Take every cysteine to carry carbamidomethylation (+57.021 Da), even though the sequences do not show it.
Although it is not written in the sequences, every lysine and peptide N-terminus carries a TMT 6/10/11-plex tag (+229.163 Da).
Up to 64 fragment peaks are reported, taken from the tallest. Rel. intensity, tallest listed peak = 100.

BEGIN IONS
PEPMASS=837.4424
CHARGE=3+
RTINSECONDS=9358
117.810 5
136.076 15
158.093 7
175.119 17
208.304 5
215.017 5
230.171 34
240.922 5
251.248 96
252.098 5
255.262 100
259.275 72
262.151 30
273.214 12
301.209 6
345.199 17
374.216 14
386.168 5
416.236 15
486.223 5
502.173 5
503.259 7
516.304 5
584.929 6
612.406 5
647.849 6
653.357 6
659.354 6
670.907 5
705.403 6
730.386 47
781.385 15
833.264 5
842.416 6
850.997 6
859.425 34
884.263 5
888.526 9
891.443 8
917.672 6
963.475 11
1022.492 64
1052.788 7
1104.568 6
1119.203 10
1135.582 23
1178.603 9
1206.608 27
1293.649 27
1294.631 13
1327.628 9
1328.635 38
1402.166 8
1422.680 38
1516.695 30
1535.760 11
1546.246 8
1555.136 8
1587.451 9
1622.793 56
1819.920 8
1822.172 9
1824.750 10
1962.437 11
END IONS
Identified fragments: 1022.492 [y8] | 1622.793 [y14] | 730.386 [y6] | 1422.680 [y12] | 859.425 [y7] | 230.171 [tag ion] | 1206.608 [y10] | 1293.649 [y11] | 1135.582 [y9] | 175.119 [y1] | 416.236 [b2] | 136.076 [imm Y] | 374.216 [y3] | 273.214 [a1] | 1535.760 [y13] | 888.526 [b4] | 503.259 [y4] | 158.093 [y1-NH3] | 301.209 [b1] | 386.168 [internal QEQ] | 486.223 [internal EVQE]
Match: ADKDSLESALYEVQEQAR, 99%
Mods: only the fixed ones
Chemical formula: C102[13C]8H178N26[15N]2O38
Calculated mass: 2509.3066 Da
Explained intensity: 42%
Source protein: Rootletin (MGAL_10B030738, A0A8B6DTX0)
Taxon: Mytilus galloprovincialis
Measured neutral mass: 2509.305 Da

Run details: Taxonomy: Mytilus galloprovincialis. The sample: run type: fraction series; material: gills; mixed conditions: control, solvent control (acetone) and TDCPP 10 µg/L at 7 and 28 days; extract: high pH reversed-phase peptide fraction; fraction: fraction 3. Peptides were produced with trypsin as the protease. Which instrument? LTQ Orbitrap Elite.